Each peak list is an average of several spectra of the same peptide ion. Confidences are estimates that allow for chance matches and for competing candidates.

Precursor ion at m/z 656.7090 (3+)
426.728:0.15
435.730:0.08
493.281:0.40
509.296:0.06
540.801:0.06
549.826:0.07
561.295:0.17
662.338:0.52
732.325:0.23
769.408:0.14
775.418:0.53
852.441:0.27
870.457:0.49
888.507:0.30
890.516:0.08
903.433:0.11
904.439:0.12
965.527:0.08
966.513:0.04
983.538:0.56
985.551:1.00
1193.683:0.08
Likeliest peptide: KGLLNDQTLPLLTDSALR
Reliability: very likely, 90%
Elemental formula: C86H150N24O28
Bond coverage: 7 of 17
Order not fixed by the main ion series: K1-Q7, D14-R18
Explained peaks:
426.728:0.15 <b8-H2O++>
435.730:0.08 <b8++>
493.281:0.40 <y9++>
509.296:0.06 <b5-NH3+>
540.801:0.06 <b10++>
549.826:0.07 <y10++>
561.295:0.17 <y5+>
662.338:0.52 <y6+>
732.325:0.23 <unassigned>
769.408:0.14 <b7+>
775.418:0.53 <y7+>
852.441:0.27 <b8-H2O+>
870.457:0.49 <b8+>
888.507:0.30 <y8+>
890.516:0.08 <unassigned>
903.433:0.11 <unassigned>
904.439:0.12 <unassigned>
965.527:0.08 <b9-H2O+>
966.513:0.04 <b9-NH3+>
983.538:0.56 <b9+>
985.551:1.00 <y9+>
1193.683:0.08 <b11+>

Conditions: The sample originates from Zea mays. The fragments were produced by CID.